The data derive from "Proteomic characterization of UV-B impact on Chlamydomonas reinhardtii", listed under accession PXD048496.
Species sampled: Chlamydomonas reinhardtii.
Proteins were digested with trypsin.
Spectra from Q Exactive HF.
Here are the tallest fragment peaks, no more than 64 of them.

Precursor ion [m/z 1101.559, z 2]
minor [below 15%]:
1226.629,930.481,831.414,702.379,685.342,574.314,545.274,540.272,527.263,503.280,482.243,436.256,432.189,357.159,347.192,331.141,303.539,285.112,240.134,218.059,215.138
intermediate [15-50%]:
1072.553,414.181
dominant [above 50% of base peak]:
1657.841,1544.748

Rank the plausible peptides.
GC[+57.0215]ITIIGGGDSVAAVEQAGVAEK (99%)

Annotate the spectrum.
mz,ion
1544.75,y17
1657.84,y18
1072.55,y11
414.18,b4-H2O
930.48,y9
831.41,y8
527.26,b5-H2O
685.34,y7-NH3
432.19,b4
574.31,y6
503.28,y5
218.06,b2
702.38,y7
331.14,b3
347.19,y3
545.27,b5
215.14,int. IT

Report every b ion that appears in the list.
b2, b3, b4 and b5.